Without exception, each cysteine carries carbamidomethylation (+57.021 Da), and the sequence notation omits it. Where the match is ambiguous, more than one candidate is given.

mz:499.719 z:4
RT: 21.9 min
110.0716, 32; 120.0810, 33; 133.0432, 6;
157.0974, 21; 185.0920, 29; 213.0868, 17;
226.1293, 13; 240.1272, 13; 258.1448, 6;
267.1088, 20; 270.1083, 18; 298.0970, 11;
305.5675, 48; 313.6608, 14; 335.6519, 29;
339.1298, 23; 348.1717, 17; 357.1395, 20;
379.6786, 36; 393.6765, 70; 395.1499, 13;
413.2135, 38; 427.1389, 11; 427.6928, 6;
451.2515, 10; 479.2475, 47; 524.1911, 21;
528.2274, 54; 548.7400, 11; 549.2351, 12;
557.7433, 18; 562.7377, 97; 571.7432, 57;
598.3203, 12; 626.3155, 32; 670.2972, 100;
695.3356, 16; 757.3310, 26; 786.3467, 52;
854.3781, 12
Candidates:
1. RGQHFCPDGSPSPCHEK | 99%
Elemental formula: C82H122N28O27S2 | Bond coverage: 8 of 16 | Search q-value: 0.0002 | Observed mass: 1994.847 Da | Residues whose order the peaks leave open: R1-H4, P7-G9, P13-C14, H15-K17
Assigned peaks:
110.0716, 32 "immonium H"; 120.0810, 33 "immonium F"; 133.0432, 6 "immonium C(cam)";
157.0974, 21 "internal-SP-CO"; 185.0920, 29 "internal-SP"; 213.0868, 17 "internal-PD";
226.1293, 13 "unassigned"; 240.1272, 13 "b4++"; 258.1448, 6 "y2-H2O";
267.1088, 20 "internal-HE"; 270.1083, 18 "internal-PDG"; 298.0970, 11 "internal-CH";
305.5675, 48 "unassigned"; 313.6608, 14 "b5++"; 335.6519, 29 "y5++";
339.1298, 23 "unassigned"; 348.1717, 17 "unassigned"; 357.1395, 20 "internal-PDGS";
379.6786, 36 "unassigned"; 393.6765, 70 "b6++"; 395.1499, 13 "internal-PCH";
413.2135, 38 "y3"; 427.1389, 11 "internal-CHE"; 427.6928, 6 "y7++";
451.2515, 10 "a4"; 479.2475, 47 "b4"; 524.1911, 21 "internal-PCHE";
528.2274, 54 "b9++"; 548.7400, 11 "unassigned"; 549.2351, 12 "unassigned";
557.7433, 18 "unassigned"; 562.7377, 97 "b10-H2O++"; 571.7432, 57 "b10++";
598.3203, 12 "a5"; 626.3155, 32 "b5"; 670.2972, 100 "y5";
695.3356, 16 "unassigned"; 757.3310, 26 "y6"; 786.3467, 52 "b6";
854.3781, 12 "y7"

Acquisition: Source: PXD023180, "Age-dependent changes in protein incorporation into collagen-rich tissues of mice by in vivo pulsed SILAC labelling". Sample organism: Mus musculus. Recorded for this sample: treatment: pulsed SILAC heavy lysine diet. The protease used was trypsin. Fragmentation technique: HCD.